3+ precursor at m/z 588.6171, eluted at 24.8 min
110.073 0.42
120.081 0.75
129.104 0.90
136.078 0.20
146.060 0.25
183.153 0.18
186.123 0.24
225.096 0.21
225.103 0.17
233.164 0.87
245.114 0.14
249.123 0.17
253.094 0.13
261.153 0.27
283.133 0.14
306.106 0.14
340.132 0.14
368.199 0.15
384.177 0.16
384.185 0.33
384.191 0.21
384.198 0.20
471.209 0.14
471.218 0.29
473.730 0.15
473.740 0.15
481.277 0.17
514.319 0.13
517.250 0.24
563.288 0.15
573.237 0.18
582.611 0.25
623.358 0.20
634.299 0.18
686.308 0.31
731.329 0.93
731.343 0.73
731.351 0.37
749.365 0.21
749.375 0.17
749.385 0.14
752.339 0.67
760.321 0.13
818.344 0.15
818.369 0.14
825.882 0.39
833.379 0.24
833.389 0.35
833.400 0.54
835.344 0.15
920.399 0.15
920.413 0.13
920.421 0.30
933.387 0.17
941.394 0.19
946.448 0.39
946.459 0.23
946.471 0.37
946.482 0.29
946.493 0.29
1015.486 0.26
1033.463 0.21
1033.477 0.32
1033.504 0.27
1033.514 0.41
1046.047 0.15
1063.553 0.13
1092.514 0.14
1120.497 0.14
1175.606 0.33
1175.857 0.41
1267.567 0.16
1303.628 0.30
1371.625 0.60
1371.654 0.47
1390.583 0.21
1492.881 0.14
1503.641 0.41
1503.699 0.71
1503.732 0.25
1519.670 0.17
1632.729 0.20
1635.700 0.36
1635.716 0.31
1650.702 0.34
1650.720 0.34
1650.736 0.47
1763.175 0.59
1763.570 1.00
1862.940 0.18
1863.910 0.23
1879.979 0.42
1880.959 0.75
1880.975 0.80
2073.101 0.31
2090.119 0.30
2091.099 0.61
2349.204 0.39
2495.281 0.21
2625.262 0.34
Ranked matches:
- IFLRDWDSPYSHDL (prob. 99%)
PTMs: none | Formula: C82H114N20O24 | Calculated monoisotopic mass: 1762.8315 Da | Bond coverage: 9 of 13 | Taxon: Homo sapiens | Measured neutral mass: 1762.829 Da | Order not shown by the fragments: R4-W6, P9-Y10, H12-D13
Fragment assignments: {"384.19": "y3+ +HDL", "471.22": "y4+ +S", "731.33": "y6+ +PY", "818.37": "y7+ +S", "933.39": "y8+ +D", "1390.58": "y11+ +RDW", "1503.70": "y12+ +L", "752.34": "y12++", "1650.74": "y13+ +F", "825.88": "y13++", "261.15": "b2+ +IF", "946.48": "b7+", "473.74": "b7++", "1033.51": "b8+ +S", "517.25": "b8++", "1632.73": "b13+", "1015.49": "b8-H2O+", "233.16": "a2+", "582.61": "prec-H2O+++", "573.24": "RDWD internal", "110.07": "imm. H", "120.08": "imm. F", "136.08": "imm. Y"}

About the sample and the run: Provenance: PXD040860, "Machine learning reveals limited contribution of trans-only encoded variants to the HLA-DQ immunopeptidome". The sample was obtained from Homo sapiens. Recorded for this sample: run type: fraction series; strain: IHW09061; material: HLA-homozygous B lymphoblastoid cells; medium: RPMI with 15% fetal bovine serum and sodium pyruvate; extract: HLA-DQ-bound peptides (SPVL3 antibody affinity eluate); fraction: RP-HPLC fraction 24. No enzymatic digestion preceded the measurement of these peptides. Data were collected on TripleTOF 5600.